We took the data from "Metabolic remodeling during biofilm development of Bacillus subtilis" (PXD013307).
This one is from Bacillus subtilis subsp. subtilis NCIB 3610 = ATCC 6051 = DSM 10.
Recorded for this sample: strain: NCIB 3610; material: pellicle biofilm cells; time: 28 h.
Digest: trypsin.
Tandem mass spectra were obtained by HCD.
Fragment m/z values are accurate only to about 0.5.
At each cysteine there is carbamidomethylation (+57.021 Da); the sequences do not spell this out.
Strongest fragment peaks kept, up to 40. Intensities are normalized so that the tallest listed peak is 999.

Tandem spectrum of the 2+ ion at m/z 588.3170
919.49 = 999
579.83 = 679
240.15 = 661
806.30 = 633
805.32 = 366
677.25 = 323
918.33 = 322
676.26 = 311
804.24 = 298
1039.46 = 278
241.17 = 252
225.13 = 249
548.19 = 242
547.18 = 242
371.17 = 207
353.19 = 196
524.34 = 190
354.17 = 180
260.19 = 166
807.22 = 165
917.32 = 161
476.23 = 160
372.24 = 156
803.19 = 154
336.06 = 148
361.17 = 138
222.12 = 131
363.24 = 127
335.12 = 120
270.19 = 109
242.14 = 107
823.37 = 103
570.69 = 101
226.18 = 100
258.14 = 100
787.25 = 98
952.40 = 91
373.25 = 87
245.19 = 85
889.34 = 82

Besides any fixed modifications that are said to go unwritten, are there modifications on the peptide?
None.

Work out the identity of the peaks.
363.24 [y3], 476.23 [y4], 547.18 [y5], 676.26 [y6], 805.32 [y7], 918.33 [y8], 258.14 [b2], 371.17 [b3], 240.15 [b2-18], 353.19 [b3-18]

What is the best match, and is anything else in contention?
1) EKLEEALTSR (prob. 99%)

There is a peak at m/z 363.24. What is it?
The annotation at m/z 363.24 is y3, which stands for the last 3 residues (TSR), charge 1+.